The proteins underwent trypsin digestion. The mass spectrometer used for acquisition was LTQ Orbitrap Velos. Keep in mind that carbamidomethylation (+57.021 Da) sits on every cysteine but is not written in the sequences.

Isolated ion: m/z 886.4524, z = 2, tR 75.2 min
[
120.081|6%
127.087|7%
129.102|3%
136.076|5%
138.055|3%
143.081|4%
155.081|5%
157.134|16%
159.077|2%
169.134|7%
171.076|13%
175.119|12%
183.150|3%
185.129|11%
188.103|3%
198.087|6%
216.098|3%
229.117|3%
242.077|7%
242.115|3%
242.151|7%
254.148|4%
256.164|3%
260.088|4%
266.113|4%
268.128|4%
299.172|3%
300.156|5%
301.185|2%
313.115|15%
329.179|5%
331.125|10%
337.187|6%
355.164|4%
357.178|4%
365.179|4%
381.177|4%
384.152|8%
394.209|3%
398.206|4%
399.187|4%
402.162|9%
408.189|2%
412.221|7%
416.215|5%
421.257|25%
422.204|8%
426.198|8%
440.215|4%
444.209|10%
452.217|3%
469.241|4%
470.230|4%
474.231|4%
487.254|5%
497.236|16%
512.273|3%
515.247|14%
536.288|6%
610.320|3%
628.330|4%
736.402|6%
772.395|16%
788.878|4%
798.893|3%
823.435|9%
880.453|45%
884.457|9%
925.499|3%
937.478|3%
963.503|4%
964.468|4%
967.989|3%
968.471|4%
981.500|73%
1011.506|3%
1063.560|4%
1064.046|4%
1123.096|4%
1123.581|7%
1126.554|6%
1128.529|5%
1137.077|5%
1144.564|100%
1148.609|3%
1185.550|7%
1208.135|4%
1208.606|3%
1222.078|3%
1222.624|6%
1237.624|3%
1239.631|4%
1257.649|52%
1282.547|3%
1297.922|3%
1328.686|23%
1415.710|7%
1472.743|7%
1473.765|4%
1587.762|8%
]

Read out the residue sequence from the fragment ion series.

The precursor ion (m/z 886.4524, charge 2+) has a neutral mass of 1770.890 Da.

Starting from water plus a proton (19.018), the y series reads from the C-terminus:
y1 175.119: +156.101 = R
y3 421.257: +246.138 = perhaps F + V (order unknown)
y4 536.288: +115.031 = D
y6 736.402: +200.114 = perhaps L/I + S, or T + V (order unknown)
y7 823.435: +87.033 = S
y8 880.453: +57.018 = G
y9 981.500: +101.047 = T
y10 1144.564: +163.064 = Y
y11 1257.649: +113.085 = L/I
y12 1328.686: +71.037 = A
y13 1415.710: +87.024 = S
y14 1472.743: +57.033 = G
y15 1587.762: +115.019 = a mass that would fit D
Whole peptide (MH+) minus the last y ion: 184.14 = perhaps A + L/I (order unknown)

In the b series, reading runs from the N-terminus and begins at a proton (1.007):
b2 185.129: +184.122 = perhaps A + L/I (order unknown)
b3 300.156: +115.027 = a mass that would fit D
b4 357.178: +57.022 = G
b5 444.209: +87.031 = S
b6 515.247: +71.038 = A
b7 628.330: +113.083 = L/I

So far the sequence reads (184.122 Da)(115.027 Da)GSALYTGS(200.114 Da)D(246.138 Da)R, with masses in place of the unread parts. L = Leu or Ile.

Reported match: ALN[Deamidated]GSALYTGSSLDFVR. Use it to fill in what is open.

184.122: AL, 184.121 by calculation
115.027: N[Deamidated], 115.027 by calculation
200.114: SL, 200.116 by calculation
246.138: FV, 246.137 by calculation
The peptide's calculated mass is 1770.879 Da.

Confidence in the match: 0.99
Explained peaks: 175.119 y1, 421.257 y3, 536.288 y4, 736.402 y6, 823.435 y7, 880.453 y8, 981.500 y9, 1144.564 y10, 1257.649 y11, 1328.686 y12, 1415.710 y13, 1472.743 y14, 1587.762 y15, 185.129 b2, 300.156 b3, 357.178 b4, 444.209 b5, 515.247 b6, 628.330 b7, 964.468 y9-NH3, 1126.554 y10-H2O, 1239.631 y11-H2O, 426.198 b5-H2O, 497.236 b6-H2O, 610.320 b7-H2O, 157.134 a2, 329.179 a4, 416.215 a5, 487.254 a6, 159.077 internal SA, 198.087 internal GSA-H2O, 216.098 internal GSA, 229.117 internal LN[Deamidated], 242.077 internal N[Deamidated]GS-H2O, 260.088 internal N[Deamidated]GS, 331.125 internal N[Deamidated]GSA, 120.081 imm F, 136.076 imm Y